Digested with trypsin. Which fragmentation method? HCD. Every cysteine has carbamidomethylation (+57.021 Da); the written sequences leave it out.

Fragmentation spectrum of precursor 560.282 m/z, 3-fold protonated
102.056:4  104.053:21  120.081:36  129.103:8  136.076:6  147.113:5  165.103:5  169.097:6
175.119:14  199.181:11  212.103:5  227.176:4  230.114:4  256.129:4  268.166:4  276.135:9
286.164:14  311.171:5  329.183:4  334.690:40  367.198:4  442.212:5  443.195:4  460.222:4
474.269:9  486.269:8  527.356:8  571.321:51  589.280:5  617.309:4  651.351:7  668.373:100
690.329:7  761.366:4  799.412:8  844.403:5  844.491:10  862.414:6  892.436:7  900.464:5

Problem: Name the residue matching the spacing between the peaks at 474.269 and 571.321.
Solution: The separation is 97.052, consistent with proline (P) at residue mass 97.053.

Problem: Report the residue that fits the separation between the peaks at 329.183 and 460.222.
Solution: Difference 131.039, in line with methionine (M) (residue mass 131.040).

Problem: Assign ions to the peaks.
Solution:
ion	m/z
y6	668.373
y5	571.321
y6²⁺	334.690
imm. F	120.081
imm. M	104.053
y1	175.119
y5²⁺	286.164
y4	474.269
y7	799.412
b6-H2O	690.329
y6-NH3	651.351
int. PA	169.097
b8-H2O	862.414
y8	900.464
b5-H2O	589.280
b2-H2O	212.103
b4-H2O	442.212
b3-H2O	311.171
int. PAV	268.166
b3	329.183
b4	460.222
b7-H2O	761.366
imm. E	102.056
b4-NH3	443.195
b2	230.114

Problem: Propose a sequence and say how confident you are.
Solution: QTVMFTATMPPAVER
Reliability: firm, 99%

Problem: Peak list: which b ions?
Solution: b2, b3 and b4.

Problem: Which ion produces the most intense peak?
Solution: Identity of m/z 668.373: y6 - the last 6 residues (PPAVER), charge 1+.

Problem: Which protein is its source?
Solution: Probable ATP-dependent RNA helicase DDX23 (DDX23, Q9BUQ8), residues 601 to 615.